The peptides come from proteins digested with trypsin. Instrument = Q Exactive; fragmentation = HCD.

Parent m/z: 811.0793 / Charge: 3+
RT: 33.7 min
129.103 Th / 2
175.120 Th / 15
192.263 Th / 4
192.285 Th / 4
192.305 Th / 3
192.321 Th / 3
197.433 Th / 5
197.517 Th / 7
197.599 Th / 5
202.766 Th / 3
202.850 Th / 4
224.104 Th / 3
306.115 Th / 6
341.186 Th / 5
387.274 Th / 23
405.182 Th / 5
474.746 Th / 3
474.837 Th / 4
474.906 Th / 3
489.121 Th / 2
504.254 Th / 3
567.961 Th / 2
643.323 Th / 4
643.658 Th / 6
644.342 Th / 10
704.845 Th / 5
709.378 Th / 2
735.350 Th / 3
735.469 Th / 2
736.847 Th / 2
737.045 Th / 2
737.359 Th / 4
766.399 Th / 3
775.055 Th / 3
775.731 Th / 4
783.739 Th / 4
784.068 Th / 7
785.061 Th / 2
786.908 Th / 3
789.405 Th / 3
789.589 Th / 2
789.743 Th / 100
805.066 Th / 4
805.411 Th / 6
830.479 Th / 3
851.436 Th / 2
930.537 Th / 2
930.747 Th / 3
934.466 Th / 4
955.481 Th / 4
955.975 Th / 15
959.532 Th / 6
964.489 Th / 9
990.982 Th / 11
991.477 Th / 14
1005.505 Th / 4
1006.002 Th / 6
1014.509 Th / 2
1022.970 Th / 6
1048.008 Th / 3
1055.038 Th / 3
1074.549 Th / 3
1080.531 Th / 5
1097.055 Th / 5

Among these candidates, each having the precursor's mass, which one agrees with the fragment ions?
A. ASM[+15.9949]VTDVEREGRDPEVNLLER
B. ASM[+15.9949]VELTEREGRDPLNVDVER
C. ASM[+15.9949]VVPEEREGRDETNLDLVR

C = ASM[+15.9949]VVPEEREGRDETNLDLVR.

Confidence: confident
Ion assignments: 175.120 is y1, 306.115 is b3, 341.186 is b4-CH4SO, 387.274 is y3, 405.182 is b4, 504.254 is b5, 644.342 is y11 2+, 736.847 is b13 2+, 786.908 is y13 2+, 789.743 is prec-CH4SO 3+, 805.066 is prec-H2O 3+, 830.479 is y7, 851.436 is y14 2+, 955.481 is y16-H2O 2+, 955.975 is y16-NH3 2+, 959.532 is y8, 964.489 is y16 2+, 1005.505 is y17-NH3 2+, 1006.002 is y17-NH3 2+ isotope, 1022.970 is b18 2+, 1055.038 is y18-NH3 2+, 1074.549 is y9